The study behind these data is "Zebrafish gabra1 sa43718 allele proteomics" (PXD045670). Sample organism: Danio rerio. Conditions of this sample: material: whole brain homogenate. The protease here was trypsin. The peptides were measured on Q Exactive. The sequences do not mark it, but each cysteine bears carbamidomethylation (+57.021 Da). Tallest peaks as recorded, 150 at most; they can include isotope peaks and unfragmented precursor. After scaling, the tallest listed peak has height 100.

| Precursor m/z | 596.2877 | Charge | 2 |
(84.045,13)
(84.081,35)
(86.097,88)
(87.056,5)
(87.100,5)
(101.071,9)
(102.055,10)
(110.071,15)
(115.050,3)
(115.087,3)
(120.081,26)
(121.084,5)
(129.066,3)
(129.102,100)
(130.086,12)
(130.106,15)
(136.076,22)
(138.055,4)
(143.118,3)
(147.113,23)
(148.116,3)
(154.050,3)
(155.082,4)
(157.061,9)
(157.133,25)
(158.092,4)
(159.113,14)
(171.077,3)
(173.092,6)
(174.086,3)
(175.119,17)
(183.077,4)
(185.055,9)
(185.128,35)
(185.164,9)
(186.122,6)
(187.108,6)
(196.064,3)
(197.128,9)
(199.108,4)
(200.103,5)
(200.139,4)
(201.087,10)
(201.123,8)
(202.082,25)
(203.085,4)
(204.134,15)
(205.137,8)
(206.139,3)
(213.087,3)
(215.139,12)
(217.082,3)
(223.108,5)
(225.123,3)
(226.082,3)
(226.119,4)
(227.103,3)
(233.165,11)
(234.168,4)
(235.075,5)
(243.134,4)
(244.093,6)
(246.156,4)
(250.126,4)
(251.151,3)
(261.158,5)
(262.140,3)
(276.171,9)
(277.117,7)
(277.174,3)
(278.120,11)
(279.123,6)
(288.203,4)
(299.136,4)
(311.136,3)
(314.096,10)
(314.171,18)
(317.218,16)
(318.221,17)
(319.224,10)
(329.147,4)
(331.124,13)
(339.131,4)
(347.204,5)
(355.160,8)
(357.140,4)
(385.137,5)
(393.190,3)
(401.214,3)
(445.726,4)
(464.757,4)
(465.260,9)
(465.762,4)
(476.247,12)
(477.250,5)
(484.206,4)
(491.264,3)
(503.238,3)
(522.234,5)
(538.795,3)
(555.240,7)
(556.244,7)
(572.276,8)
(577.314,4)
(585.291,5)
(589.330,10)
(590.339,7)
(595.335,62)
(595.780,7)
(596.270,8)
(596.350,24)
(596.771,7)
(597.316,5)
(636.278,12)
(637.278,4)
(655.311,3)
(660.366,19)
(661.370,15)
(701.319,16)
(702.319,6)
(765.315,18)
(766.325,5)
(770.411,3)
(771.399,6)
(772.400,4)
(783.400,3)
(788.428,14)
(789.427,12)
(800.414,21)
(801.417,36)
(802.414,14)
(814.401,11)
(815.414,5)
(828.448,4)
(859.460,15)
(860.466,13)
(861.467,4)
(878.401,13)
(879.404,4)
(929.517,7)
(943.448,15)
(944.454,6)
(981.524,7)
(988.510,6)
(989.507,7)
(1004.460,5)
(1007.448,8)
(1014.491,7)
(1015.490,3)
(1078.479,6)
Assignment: IAEIENEM(+15.99)AR
Assignment confidence: confident
PTMs: oxidation on M8
Molecular formula: C48H82N14O19S
Theoretical neutral mass: 1190.5601 Da
Precursor mass error: +0.6 ppm
Matched intensity: 25%
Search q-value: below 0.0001
Source protein: Developmentally-regulated GTP-binding protein 1 (drg1, Q7T340)
Location: 7-16
Neutral mass: 1190.561 Da
Order taken from the database: none
Annotated peaks:
175.119: y1
246.156: y2
393.190: y3
522.234: y4
636.278: y5
765.315: y6
878.401: y7
1007.448: y8
1078.479: y9
185.128: b2
314.171: b3
158.092: y1-NH3
572.276: y5-CH4SO
701.319: y6-CH4SO
814.401: y7-CH4SO
943.448: y8-CH4SO
1014.491: y9-CH4SO
157.133: a2
84.045: imm. E-H2O
86.097: imm. L/I
87.056: imm. N
102.055: imm. E
87.100: imm. L/I+i
637.278: y5+i
702.319: y6-CH4SO+i
766.325: y6+i
879.404: y7+i
944.454: y8-CH4SO+i
1015.490: y9-CH4SO+i
Another precursor seems to contribute: SNEAQAIETAR [z=2] - b2 202.082, b3 331.124, y3 347.204, y4 476.247, y5 589.330, y6 660.366, y7 788.428, y8 859.460, y9 988.510